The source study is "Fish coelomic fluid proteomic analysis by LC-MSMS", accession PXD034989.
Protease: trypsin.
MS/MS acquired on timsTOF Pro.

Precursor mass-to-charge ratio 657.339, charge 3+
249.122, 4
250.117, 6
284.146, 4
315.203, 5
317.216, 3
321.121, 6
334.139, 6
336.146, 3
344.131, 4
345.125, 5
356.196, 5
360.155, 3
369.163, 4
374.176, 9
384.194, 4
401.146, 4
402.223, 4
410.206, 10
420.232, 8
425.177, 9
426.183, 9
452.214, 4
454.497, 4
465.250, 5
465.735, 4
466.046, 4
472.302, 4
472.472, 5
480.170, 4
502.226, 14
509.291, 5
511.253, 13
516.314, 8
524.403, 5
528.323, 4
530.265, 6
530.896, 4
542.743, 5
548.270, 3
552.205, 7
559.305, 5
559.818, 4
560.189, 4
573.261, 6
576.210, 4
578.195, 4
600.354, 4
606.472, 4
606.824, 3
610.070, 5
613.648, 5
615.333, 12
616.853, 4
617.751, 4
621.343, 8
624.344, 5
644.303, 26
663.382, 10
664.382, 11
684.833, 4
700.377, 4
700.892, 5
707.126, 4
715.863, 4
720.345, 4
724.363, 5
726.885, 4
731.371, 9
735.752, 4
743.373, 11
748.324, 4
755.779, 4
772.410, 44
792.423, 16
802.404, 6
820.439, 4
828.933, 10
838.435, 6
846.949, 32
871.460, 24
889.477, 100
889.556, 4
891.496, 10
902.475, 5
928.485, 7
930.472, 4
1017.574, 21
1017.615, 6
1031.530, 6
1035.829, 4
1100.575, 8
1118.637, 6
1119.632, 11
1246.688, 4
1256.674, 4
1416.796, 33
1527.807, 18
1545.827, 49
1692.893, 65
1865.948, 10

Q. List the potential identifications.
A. NYFEGLQTKPEFQAAVK, confident

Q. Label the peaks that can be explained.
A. y8+ 889.477, y15+ 1692.893, y14+ 1545.827, y13+ 1416.796, y15++ 846.949, internal PEFQAA 644.303, y8-H2O+ 871.460, y9+ 1017.574, y14-H2O+ 1527.807, y7+ 792.423, y11-NH3++ 615.333, y6+ 663.382, b3+ 425.177, y5+ 516.314, y16++ 928.485, a2+ 250.117, internal FEG 334.139, y15-NH3++ 838.435, y10+ 1118.637, y9++ 509.291, y10++ 559.818, y11+ 1246.688, y13-NH3++ 700.377, y3+ 317.216

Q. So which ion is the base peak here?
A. Peak m/z 889.477 -> y8+: the last 8 residues (PEFQAAVK), charge 1+.

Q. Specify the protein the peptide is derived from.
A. Apolipoprotein A-II (A0A8D0A0J5, Sander lucioperca), residues 129 to 145.